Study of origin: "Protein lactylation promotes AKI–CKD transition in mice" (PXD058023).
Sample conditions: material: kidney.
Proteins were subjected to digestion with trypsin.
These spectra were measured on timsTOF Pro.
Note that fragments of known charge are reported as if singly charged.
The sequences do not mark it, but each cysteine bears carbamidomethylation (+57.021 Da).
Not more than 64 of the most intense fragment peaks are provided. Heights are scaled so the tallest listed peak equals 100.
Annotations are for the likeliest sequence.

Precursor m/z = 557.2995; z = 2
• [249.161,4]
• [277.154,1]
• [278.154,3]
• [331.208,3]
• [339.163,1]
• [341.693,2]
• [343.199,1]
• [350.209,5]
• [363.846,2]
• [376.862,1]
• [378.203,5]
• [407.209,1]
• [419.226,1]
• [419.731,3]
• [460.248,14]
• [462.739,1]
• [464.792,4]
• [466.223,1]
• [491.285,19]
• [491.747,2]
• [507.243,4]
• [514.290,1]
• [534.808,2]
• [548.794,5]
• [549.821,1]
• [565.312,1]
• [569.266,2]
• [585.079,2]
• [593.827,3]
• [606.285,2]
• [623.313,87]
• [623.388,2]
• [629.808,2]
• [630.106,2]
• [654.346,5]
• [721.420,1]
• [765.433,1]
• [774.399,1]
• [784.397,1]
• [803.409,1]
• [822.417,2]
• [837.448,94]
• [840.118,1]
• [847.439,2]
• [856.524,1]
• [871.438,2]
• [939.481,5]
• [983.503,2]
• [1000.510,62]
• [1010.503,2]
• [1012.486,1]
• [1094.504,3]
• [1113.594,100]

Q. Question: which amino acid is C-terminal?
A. That is arginine (R).

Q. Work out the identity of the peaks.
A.
a(2): 249.161
b(2): 277.154
y(3): 331.208
internal-YK[hydroxyisobutyryl]-CO: 350.209
internal-YK[hydroxyisobutyryl]: 378.203
y(6)(2+): 419.226
y(4): 460.248
b(3): 491.285
y(7)-H2O(2+): 491.747
internal-K[hydroxyisobutyryl]YE: 507.243
y(5)-NH3: 606.285
y(5): 623.313
b(4): 654.346
y(6): 837.448
b(7): 939.481
y(7): 1000.510
precursor: 1113.594

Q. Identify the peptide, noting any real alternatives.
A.
* IYK[hydroxyisobutyryl]YEGVR 0.90

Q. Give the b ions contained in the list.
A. b2, b3, b4 and b7.

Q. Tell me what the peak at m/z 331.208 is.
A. The ion y(3) gives the peak at m/z 331.208; it corresponds to the last 3 residues (GVR), charge 1+.